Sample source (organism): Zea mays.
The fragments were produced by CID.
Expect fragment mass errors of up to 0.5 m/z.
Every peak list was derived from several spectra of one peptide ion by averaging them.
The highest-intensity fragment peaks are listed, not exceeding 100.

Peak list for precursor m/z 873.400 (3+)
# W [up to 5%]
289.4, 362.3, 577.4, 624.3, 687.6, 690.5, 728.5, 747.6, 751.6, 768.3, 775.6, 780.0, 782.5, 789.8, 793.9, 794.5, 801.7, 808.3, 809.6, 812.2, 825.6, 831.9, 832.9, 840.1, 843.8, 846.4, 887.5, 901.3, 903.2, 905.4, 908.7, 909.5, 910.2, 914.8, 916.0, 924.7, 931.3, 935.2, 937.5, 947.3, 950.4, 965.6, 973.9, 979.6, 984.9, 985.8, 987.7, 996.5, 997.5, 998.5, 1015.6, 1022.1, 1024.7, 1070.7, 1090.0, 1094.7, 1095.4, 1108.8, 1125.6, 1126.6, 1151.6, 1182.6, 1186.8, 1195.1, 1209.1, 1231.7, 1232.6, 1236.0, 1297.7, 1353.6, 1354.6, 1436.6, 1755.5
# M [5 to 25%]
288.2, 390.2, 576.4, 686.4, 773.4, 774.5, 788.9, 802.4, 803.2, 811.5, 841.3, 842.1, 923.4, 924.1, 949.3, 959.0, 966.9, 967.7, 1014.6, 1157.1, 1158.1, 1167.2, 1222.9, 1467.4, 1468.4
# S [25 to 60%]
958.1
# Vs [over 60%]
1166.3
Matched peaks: 288.2 y2, 390.2 b1, 576.4 b2, 577.4 b2 isotope, 686.4 y5, 687.6 y5 isotope, 690.5 y13(2+), 773.4 y6, 774.5 y6 isotope, 802.4 b4, 803.2 b13(2+), 923.4 b15(2+), 958.1 b16-H2O(2+), 965.6 b5, 966.9 b16(2+), 997.5 y8-NH3, 998.5 y8-NH3 isotope, 1014.6 y8, 1022.1 y19(2+), 1125.6 b6, 1151.6 y9, 1157.1 b19-H2O(2+), 1166.3 b19(2+), 1182.6 b7, 1353.6 b10, 1354.6 b10 isotope
First choice: [+229.1629]-C[+57.0215]WPEYC[+57.0215]GGGGGGHQLSPWDIR - secure, 99%
Formula: C112[13C]4H165N32[15N]O33S2 | Explained intensity: 53%